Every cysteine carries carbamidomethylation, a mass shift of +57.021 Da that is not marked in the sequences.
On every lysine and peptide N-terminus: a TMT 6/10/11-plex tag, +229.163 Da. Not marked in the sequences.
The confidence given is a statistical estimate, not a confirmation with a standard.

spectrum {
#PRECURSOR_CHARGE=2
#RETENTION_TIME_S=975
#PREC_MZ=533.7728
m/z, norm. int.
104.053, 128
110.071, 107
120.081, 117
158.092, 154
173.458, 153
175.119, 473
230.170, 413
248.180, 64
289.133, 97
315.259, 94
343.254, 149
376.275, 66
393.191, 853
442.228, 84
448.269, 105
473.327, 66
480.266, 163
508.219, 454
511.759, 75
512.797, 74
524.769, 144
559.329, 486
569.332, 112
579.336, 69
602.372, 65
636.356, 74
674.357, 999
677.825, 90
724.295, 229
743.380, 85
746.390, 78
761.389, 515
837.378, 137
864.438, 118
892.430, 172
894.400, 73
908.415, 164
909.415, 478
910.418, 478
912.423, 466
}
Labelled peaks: 104.053 = M immonium, 158.092 = y1-NH3, 175.119 = y1, 230.170 = whole tag, 289.133 = y2-NH3, 315.259 = a1, 343.254 = b1, 393.191 = y3, 508.219 = y4, 524.769 = precursor-H2O 2+, 559.329 = b3, 674.357 = b4, 724.295 = y6, 743.380 = b5-H2O, 761.389 = b5, 864.438 = a6, 892.430 = b6
Proposed peptide: LTDDSMR (0.98)
Formula: C40[13C]4H76N11[15N]O16S
Error: -1.6 ppm
Share of listed intensity explained: 62%
Bonds covered: 5 of 6
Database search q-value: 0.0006
Protein's organism: Homo sapiens

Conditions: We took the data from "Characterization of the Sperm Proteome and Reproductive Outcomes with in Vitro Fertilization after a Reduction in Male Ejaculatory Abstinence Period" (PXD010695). The sample originates from Homo sapiens. Experimental condition: material: sperm from semen; clinical group: normal. Proteolytic enzyme: trypsin. Peptides were fragmented with HCD and the spectra were recorded on Orbitrap Fusion.